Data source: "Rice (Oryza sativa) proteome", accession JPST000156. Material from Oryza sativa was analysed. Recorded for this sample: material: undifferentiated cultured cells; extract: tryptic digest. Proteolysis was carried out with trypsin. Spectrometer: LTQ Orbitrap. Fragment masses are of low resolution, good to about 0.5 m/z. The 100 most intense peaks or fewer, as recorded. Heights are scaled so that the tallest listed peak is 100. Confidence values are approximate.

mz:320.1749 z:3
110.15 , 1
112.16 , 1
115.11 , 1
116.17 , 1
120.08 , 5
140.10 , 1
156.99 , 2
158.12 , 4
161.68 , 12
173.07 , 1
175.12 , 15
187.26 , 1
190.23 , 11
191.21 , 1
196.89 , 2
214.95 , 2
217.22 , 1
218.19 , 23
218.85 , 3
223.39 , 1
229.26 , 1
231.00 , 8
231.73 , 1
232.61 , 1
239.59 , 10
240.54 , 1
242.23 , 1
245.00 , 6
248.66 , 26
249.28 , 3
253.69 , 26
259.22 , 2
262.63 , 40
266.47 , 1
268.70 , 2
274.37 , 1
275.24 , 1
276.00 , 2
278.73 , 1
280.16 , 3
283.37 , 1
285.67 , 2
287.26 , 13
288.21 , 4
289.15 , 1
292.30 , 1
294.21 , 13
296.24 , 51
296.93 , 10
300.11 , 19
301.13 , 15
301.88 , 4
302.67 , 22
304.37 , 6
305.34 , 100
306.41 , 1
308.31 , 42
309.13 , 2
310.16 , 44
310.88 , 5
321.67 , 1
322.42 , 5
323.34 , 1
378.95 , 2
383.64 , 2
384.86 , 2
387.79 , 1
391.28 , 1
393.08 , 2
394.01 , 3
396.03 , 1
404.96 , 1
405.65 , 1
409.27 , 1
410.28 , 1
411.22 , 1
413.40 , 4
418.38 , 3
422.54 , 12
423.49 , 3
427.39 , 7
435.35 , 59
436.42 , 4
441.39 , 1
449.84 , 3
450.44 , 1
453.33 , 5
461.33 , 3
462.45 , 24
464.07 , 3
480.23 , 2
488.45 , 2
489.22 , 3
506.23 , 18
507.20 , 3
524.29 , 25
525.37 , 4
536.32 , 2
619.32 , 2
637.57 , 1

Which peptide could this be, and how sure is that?
DGHLTLFR
ID confidence: 0.99

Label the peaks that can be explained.
y3 435.35, b3 310.16, b5++ 262.63, b5-H2O++ 253.69, b5 524.29, y3++ 218.19, b5-H2O 506.23, y1 175.12, y7++ 422.54, y2++ 161.68, Imm-F 120.08, b5 M+1 525.37, y3 M+1 436.42, b5-H2O M+1 507.20, y6++ 394.01

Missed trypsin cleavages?
It has none.

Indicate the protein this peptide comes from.
HEAT repeat, putative (Q53K35), residues 1674 to 1681; number of other genes with the same peptide: 5.

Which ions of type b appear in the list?
b3 and b5.

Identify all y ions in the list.
y1, y2, y3, y6 and y7.